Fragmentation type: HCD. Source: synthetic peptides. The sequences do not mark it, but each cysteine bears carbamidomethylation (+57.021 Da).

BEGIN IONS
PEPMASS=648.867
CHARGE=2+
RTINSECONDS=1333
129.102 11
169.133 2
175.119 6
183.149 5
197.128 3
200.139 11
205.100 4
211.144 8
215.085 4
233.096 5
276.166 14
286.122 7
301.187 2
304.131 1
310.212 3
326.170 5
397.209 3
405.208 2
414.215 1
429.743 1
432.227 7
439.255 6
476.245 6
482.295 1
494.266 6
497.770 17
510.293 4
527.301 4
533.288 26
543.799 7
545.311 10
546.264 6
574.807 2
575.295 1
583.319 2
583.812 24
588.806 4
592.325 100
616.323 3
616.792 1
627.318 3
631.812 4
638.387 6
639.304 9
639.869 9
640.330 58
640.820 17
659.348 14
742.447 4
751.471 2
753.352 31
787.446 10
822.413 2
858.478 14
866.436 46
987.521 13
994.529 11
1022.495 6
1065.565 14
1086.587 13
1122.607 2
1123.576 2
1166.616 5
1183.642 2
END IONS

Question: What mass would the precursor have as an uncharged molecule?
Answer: 1295.719 Da. Working: subtract the proton mass 1.00728 from the m/z, then multiply by 2.

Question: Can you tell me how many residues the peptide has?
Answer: Peptide length = 11 residues.

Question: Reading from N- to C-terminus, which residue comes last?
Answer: The residue is arginine (R).

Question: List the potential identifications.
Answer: IPVEAKINQER (confidence 0.99)

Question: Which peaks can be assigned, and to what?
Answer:
592.325 y10(2+)
583.812 y10-NH3(2+)
659.348 y5
858.478 y7
1086.587 y9
987.521 y8
200.139 int(AK)
787.446 y6
639.869 prec-H2O(2+)
211.144 b2
543.799 y9(2+)
546.264 y4
439.255 b4
638.387 b6
175.119 y1
494.266 y8(2+)
326.170 int(PVE)
1166.616 y10-NH3
183.149 a2
510.293 b5
310.212 b3
397.209 int(PVEA)
197.128 int(PV)
1183.642 y10
751.471 b7
169.133 int(PV-CO)
1122.607 b10
583.319 y10-H2O(2+)
482.295 a5
429.743 y7(2+)